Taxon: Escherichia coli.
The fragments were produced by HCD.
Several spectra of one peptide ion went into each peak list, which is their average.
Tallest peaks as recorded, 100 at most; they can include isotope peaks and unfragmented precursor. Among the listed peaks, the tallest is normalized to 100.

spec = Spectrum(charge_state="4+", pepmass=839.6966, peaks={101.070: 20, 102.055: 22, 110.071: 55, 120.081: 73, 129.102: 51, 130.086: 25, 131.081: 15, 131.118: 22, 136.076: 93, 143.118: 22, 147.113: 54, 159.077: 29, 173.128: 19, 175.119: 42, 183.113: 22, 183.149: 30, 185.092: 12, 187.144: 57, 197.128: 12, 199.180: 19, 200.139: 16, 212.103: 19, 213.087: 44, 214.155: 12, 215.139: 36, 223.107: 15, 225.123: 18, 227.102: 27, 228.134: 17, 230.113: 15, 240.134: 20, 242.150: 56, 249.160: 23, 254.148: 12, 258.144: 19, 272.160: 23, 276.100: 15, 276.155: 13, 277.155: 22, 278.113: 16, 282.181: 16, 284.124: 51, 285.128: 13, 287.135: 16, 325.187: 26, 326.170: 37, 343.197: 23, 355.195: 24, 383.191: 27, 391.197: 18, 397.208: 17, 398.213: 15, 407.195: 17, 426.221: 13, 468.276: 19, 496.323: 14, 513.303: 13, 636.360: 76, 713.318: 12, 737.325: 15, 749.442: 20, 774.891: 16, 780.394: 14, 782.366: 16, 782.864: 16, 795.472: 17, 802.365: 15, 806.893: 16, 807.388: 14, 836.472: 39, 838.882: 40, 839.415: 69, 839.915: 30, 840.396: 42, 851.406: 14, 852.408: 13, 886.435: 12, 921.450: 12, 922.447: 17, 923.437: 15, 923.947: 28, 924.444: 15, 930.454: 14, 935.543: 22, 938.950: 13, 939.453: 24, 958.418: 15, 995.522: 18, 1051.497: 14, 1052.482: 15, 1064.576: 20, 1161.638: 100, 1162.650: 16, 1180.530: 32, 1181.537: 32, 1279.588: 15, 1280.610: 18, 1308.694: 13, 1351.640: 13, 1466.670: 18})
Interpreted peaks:
y1 +R 175.12
y4 +HGG 426.22
y6 +PL 636.36
y7 +L 749.44
y8 +S 836.47
y9 +V 935.54
y9(2+) 468.28
y10 +E 1064.58
y11 +P 1161.64
y12 +F 1308.69
a1 102.06
a3 272.16
VAG internal 228.13
SAV-H2O internal 240.13
SAV internal 258.14
PEV internal 326.17
imm H 110.07
imm F 120.08
imm Y 136.08
y11 isotope 1162.65
Peptide call: EVAGKLIKYSDNGSTLSAVNFPEVSLPLHGGR
Probability correct: 0.90
Modifications: none
Monoisotopic mass: 3354.7572 Da
Cleavages seen: 9 of 31
Protein match: D-3-phosphoglycerate dehydrogenase (serA, P0A9T0)
Protein positions: 307-338
Taxon: Escherichia coli
Order not shown by the fragments: E1-N20, P27-L28, H29-G31